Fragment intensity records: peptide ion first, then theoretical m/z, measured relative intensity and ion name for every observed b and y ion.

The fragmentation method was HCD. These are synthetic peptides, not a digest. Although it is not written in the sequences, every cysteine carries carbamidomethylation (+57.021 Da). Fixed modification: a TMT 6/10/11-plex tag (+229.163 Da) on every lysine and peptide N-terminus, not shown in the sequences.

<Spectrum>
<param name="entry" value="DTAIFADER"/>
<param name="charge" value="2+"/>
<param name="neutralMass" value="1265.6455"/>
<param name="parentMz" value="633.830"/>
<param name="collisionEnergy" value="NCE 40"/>
<mz_values>175.119 304.162 345.197 419.188 446.245 490.226 517.282 630.366 637.294 777.434 821.415 848.472 922.463 963.498</mz_values>
<intensity_values>34.0 100.0 15.0 2.0 11.0 1.0 28.0 20.0 2.0 6.0 2.0 2.0 5.0 7.0</intensity_values>
<ion>"y1" "y2" "b1" "y3" "b2" "y4" "b3" "b4" "y5" "b5" "y7" "b6" "y8" "b7"</ion>
</Spectrum>

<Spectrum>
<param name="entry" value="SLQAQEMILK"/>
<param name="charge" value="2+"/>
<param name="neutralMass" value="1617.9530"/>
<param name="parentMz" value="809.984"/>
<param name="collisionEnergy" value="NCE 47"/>
<mz_values>317.202 376.276 430.286 489.360 558.345 602.444 629.382 733.484 757.441 886.483 1017.524 1061.623</mz_values>
<intensity_values>100.0 41.0 51.0 27.0 69.0 7.0 28.0 5.0 22.0 27.0 6.0 1.0</intensity_values>
<ion>"b1" "y1" "b2" "y2" "b3" "y3" "b4" "y4" "b5" "b6" "b7" "y7"</ion>
</Spectrum>

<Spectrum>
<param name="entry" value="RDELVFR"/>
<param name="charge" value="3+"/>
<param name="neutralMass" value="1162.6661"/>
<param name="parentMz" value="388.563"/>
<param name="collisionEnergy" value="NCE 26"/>
<mz_values>175.119 193.639 211.132 251.153 267.674 315.674 322.187 332.195 372.216 421.256 421.750 495.285 501.298 534.340 630.341 663.382 743.425 778.409 842.493</mz_values>
<intensity_values>44.0 11.0 7.0 100.0 2.0 68.0 53.0 1.0 26.0 98.0 61.0 37.0 2.0 52.0 2.0 42.0 5.0 7.0 7.0</intensity_values>
<ion>"y1" "b1^2+" "y3^2+" "b2^2+" "y4^2+" "b3^2+" "y2" "y5^2+" "b4^2+" "y3" "b5^2+" "b6^2+" "b2" "y4" "b3" "y5" "b4" "y6" "b5"</ion>
</Spectrum>

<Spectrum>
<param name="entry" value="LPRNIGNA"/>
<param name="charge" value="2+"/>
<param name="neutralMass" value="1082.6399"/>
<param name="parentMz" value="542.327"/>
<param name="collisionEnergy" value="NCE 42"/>
<mz_values>204.098 261.119 343.254 355.729 412.271 440.307 440.782 497.803 596.408 644.347 741.400 880.557</mz_values>
<intensity_values>10.0 5.0 100.0 26.0 4.0 4.0 11.0 8.0 3.0 3.0 71.0 3.0</intensity_values>
<ion>"y2" "y3" "b1" "b4^2+" "b5^2+" "b2" "b6^2+" "b7^2+" "b3" "y6" "y7" "b6"</ion>
</Spectrum>